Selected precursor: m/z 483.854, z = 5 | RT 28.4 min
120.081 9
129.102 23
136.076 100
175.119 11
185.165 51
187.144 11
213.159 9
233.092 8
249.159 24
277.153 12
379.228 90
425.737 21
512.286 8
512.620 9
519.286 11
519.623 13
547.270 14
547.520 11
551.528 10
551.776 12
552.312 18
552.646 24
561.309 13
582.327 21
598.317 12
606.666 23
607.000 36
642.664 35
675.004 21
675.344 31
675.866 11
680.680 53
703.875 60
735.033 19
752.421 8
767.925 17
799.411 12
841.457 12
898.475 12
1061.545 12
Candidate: VIYNDEFKGWGQKPFQFRR (very strong)
Molecular formula: C114H163N31O28
Calculated mass: 2414.2284 Da
Protein match: Alpha-1,3-galactosidase B (glaB, B2UNU8)
Location: 740-758
Taxon: Akkermansia muciniphila
Order not fixed by the main ion series: V1-I2, D5-E6, G9-W10, G11-K13, P14-R18
Peak labels: y1 at 175.12 | y6^2 at 425.74 | y9^2 at 582.33 | y11^2 at 703.88 | y12^2 at 767.93 | y12^3 at 512.29 | y13^2 at 841.46 | y13^3 at 561.31 | y15^3 at 642.66 | y16^3 at 680.68 | y17^3 at 735.03 | b2 at 213.16 | a2 at 185.17 | int. IY-CO at 249.16 | int. IY at 277.15 | F immonium at 120.08 | Y immonium at 136.08 | y12^3 isotope at 512.62

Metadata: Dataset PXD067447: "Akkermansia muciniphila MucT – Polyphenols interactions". Material from Akkermansia muciniphila ATCC BAA-835 was analysed. Sample conditions: strain: MucT (ATCC BAA-835); material: cells; medium: basal medium; treatment: vehicle control; time: 21 h. Proteins were subjected to digestion with trypsin. Mass spectrometer: Orbitrap Exploris 480. Fragmentation method: HCD.